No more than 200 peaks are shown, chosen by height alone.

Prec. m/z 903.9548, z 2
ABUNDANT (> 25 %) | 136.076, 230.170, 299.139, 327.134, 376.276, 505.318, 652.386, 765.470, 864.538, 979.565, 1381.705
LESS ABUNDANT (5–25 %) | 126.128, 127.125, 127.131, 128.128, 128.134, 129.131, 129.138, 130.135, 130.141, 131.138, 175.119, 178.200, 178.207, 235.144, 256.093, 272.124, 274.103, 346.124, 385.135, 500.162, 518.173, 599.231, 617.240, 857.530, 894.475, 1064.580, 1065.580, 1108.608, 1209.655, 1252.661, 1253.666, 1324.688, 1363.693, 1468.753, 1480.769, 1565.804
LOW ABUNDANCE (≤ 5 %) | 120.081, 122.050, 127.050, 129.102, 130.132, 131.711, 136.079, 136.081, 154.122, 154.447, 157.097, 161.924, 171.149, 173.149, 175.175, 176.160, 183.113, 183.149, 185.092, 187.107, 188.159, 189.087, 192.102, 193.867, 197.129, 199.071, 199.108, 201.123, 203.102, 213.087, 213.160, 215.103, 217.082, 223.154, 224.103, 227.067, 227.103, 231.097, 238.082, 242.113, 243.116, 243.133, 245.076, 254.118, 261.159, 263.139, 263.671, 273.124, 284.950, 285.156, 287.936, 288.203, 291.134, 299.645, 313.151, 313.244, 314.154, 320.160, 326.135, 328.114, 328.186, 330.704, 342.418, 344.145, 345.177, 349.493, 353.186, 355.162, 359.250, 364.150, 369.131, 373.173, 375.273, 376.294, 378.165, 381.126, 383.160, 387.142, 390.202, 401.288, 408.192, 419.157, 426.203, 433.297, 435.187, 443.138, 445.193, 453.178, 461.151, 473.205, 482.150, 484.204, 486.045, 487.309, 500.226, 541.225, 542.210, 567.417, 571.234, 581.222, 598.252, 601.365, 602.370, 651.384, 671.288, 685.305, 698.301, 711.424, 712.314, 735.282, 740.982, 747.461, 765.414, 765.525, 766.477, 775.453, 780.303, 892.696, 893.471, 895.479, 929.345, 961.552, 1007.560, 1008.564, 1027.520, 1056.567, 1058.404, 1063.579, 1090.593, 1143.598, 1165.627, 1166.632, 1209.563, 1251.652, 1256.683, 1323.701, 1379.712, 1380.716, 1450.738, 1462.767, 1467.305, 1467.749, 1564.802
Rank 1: YYVGDTEDVLFEK(tmt)
Posterior probability: 99%
Theoretical neutral mass: 1805.8926 Da
Mass error: +1.3 ppm
Bonds covered: 11 of 12
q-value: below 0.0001
Source protein: 3-hydroxyanthranilate 3,4-dioxygenase (Haao, Q78JT3)
Stretches of unproven order: none
Explained peaks: {"120.081": "immonium F", "126.128": "tag reporter", "127.125": "tag reporter", "127.131": "tag reporter", "128.128": "tag reporter", "128.134": "tag reporter", "129.102": "int VG-CO", "129.131": "tag reporter", "129.138": "tag reporter", "130.132": "tag reporter", "130.135": "tag reporter", "130.141": "tag reporter", "131.138": "tag reporter", "136.076": "immonium Y", "157.097": "int VG", "187.107": "int DV-CO", "189.087": "int DT-CO", "199.071": "int DT-H2O", "203.102": "int TE-CO", "213.087": "int TE-H2O", "213.160": "int VL", "215.103": "int DV", "217.082": "int DT", "227.067": "int ED-H2O", "230.170": "tag ion", "231.097": "int TE", "235.144": "int YV-CO", "245.076": "int ED", "256.093": "int GDT-H2O", "261.159": "int LF", "263.139": "int YV", "272.124": "int VGD", "274.103": "int GDT", "299.139": "a(2)", "320.160": "int YVG", "326.135": "int EDV-H2O", "327.134": "b(2)", "328.114": "int DTE-H2O", "328.186": "int DVL", "344.145": "int EDV", "346.124": "int DTE", "359.250": "y(1)-NH3", "373.173": "int VGDT", "376.276": "y(1)", "390.202": "int LFE", "408.192": "b(3)-H2O", "426.203": "b(3)", "435.187": "int YVGD", "445.193": "int TEDV", "461.151": "int DTED", "487.309": "y(2)-H2O", "505.318": "y(2)", "598.252": "b(5)", "652.386": "y(3)", "747.461": "y(4)-H2O", "765.470": "y(4)", "766.477": "y(4) 13C", "864.538": "y(5)", "961.552": "y(6)-H2O", "979.565": "y(6)", "1090.593": "y(7)-H2O", "1108.608": "y(7)", "1209.655": "y(8)", "1324.688": "y(9)", "1363.693": "y(10)-H2O", "1381.705": "y(10)", "1462.767": "y(11)-H2O", "1480.769": "y(11)"}

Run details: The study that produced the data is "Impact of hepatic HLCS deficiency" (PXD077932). The sample material stems from Mus musculus. Conditions of this sample: run type: fraction series; material: liver; genotype: Hlcs floxed; time: 24 h fasted; tmt mix: eGFP-injected control and iCre-injected Hlcs liver knockout; fraction: 22. For digestion, trypsin was used. How were the spectra acquired? On Orbitrap Fusion Lumos, using HCD.